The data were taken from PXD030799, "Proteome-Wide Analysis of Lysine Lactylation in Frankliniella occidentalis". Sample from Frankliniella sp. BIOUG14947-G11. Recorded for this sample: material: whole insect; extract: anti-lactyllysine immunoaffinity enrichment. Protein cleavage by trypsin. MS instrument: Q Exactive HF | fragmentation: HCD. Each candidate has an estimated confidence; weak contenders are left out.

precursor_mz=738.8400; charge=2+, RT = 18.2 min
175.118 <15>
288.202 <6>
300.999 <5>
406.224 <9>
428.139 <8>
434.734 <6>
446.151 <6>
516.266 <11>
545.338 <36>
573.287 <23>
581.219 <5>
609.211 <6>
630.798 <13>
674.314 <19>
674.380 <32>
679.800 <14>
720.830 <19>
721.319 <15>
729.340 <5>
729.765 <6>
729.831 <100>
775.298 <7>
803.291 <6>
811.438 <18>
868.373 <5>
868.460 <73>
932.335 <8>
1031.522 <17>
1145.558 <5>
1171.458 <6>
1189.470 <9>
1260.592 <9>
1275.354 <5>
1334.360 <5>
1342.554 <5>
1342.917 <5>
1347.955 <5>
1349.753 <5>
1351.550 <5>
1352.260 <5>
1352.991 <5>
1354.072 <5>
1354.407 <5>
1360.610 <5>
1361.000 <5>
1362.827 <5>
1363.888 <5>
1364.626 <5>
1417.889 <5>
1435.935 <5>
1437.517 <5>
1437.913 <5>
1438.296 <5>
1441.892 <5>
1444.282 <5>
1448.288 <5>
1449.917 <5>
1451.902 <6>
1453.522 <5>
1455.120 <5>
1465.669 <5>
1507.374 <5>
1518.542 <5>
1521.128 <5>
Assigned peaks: 729.831 (p-H2O(2+)) | 868.460 (y7) | 545.338 (y4) | 674.380 (y5) | 573.287 (y9(2+)) | 674.314 (y11(2+)) | 811.438 (y6) | 1031.522 (y8) | 175.118 (y1) | 630.798 (y10(2+)) | 516.266 (y8(2+)) | 406.224 (y6(2+)) | 1260.592 (y10) | 1189.470 (b10) | 932.335 (b8) | 428.139 (b4-H2O) | 775.298 (a7) | 803.291 (b7) | 446.151 (b4) | 288.202 (y2) | 609.211 (b5) | 434.734 (y7(2+)) | 1171.458 (b10-H2O) | 1145.558 (y9) | 581.219 (a5)
Sequence: ESDNYGHEGK[+72.0211]LR
Est. probability: 90%
Next best: none close
Modified residues: lactylation on K10
Backbone bonds with an ion: 10 of 11
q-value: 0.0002
Measured neutral mass: 1475.665 Da